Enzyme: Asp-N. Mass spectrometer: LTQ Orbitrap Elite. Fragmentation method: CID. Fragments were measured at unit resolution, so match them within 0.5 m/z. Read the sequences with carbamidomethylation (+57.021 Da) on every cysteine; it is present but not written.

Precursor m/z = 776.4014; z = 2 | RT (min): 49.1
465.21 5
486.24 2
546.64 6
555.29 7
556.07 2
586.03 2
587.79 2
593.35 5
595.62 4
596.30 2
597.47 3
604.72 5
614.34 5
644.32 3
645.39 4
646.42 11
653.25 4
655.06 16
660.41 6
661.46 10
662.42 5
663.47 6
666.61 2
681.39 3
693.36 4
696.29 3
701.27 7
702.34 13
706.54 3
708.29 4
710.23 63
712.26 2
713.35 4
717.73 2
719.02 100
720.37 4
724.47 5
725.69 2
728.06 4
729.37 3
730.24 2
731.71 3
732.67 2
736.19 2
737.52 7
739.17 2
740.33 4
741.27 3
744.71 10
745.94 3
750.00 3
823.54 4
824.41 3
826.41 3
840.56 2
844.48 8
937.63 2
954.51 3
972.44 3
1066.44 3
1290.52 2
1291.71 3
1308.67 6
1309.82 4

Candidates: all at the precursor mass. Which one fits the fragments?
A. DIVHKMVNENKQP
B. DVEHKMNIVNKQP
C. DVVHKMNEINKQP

Candidate A.

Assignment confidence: 0.99
Fragment matches: 486.24 y4, 729.37 y6, 465.21 b4, 593.35 b5, 724.47 b6, 823.54 b7, 937.63 b8, 1066.44 b9, 1308.67 b11, 655.06 b11²⁺, 712.26 y6-NH3, 1291.71 b11-NH3, 710.23 y12-H2O²⁺ or b12-H2O²⁺, 719.02 y12²⁺ or b12²⁺, 824.41 b7 M+1, 1309.82 b11 M+1